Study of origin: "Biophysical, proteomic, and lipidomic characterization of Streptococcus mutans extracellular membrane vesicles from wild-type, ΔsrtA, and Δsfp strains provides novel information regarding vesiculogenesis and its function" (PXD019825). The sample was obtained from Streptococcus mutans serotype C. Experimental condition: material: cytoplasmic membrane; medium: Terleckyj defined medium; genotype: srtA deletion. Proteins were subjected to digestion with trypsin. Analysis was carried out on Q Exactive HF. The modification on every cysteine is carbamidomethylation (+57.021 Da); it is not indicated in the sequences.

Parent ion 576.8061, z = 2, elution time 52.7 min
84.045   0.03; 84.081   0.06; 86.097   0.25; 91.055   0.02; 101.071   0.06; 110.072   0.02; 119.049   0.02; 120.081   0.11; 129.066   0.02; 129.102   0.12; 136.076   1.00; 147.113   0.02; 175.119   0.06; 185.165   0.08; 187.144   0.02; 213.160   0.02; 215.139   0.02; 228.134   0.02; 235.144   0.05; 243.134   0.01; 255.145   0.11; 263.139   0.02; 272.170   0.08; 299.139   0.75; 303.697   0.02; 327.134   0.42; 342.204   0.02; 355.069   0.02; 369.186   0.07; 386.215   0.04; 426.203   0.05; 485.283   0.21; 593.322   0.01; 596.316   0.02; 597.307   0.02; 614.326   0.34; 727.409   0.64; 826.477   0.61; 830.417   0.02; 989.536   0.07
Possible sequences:
#1 YYVIEVNPR	very strong
Modifications: none
Elemental formula: C54H81N13O15
Precursor mass error: +0.1 ppm
Matched intensity: 90%
Backbone bonds with an ion: 8 of 8
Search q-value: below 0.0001
Protein match: Carbamoyl phosphate synthase large chain (carB, Q8DUP3)
Order not shown by the fragments: none
What each peak is:
  175.119 y1 +R
  272.170 y2 +P
  386.215 y3 +N
  485.283 y4 +V
  614.326 y5 +E
  727.409 y6 +I
  826.477 y7 +V
  989.536 y8 +Y
  327.134 b2 +YY
  426.203 b3 +V
  255.145 y2-NH3
  369.186 y3-NH3
  596.316 y5-H2O
  299.139 a2
  185.165 VI-CO internal
  213.160 VI internal
  215.139 IE-CO internal
  235.144 YV-CO internal
  243.134 IE internal
  263.139 YV internal
  342.204 VIE internal
  84.045 immonium E-H2O
  86.097 immonium L/I
  136.076 immonium Y